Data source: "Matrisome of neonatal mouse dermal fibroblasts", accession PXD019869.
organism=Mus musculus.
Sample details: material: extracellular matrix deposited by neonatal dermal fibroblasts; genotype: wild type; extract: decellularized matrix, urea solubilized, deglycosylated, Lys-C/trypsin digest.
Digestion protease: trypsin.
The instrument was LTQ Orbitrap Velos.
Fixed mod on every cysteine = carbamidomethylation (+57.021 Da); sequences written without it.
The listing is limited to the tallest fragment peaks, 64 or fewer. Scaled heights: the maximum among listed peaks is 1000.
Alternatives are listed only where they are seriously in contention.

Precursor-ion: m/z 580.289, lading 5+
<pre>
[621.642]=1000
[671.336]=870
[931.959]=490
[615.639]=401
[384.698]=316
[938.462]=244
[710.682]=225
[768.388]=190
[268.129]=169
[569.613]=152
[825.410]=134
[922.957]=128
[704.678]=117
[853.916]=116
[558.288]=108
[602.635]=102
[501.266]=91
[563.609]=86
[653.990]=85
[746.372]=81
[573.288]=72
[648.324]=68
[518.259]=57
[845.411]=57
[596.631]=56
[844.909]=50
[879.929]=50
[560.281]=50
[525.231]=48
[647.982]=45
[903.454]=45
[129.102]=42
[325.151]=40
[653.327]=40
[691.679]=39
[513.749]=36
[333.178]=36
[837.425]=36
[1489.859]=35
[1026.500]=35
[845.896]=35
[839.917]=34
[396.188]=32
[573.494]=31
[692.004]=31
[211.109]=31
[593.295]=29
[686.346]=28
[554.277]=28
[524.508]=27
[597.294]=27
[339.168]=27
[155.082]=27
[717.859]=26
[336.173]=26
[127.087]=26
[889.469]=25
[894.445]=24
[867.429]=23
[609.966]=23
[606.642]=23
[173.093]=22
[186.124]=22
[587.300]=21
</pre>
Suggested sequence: EGGKGPRGETGPAGRP(ox)GEVGPP(ox)GPP(ox)GPAGEK, probability 35%; alternatively EGGKGPRGETGP(ox)AGRPGEVGPP(ox)GPP(ox)GPAGEK, probability 5%; alternatively something unlisted, probability 60%
Positional isomers that this scan does not fully resolve.
Precursor neutral mass: 2896.409 Da
Interpreted peaks for the leading candidate:
y3 +GEK: 333.18
y5 +PA: 501.27
y6 +G: 558.29
y7 +P(ox): 671.34
y7^2+: 336.17
y8 +P: 768.39
y8^2+: 384.70
y9 +G: 825.41
y10 +P(ox): 938.46
y11^2+ +P: 518.26
b11: 1026.50
b11^2+: 513.75
b18^2+: 853.92
b18^3+: 569.61
b19^2+ +V: 903.45
b19^3+: 602.64
b20^2+ +G: 931.96
b20^3+: 621.64
b21^3+ +P: 653.99
b22^3+ +P(ox): 691.68
b23^3+ +G: 710.68
y1-H2O: 129.10
y7-H2O: 653.33
y13-H2O^2+: 587.30
b18-H2O^2+: 844.91
b19-H2O^2+: 894.45
b20-H2O^2+: 922.96
internal GP-CO: 127.09
internal GP: 155.08
internal GK: 186.12
internal PP(ox): 211.11
internal GPP(ox): 268.13
internal GPP(ox)G: 325.15
internal P(ox)GPA: 339.17
internal P(ox)GPAG: 396.19
internal P(ox)GPAGE: 525.23
b18-H2O^2+ isotope: 845.41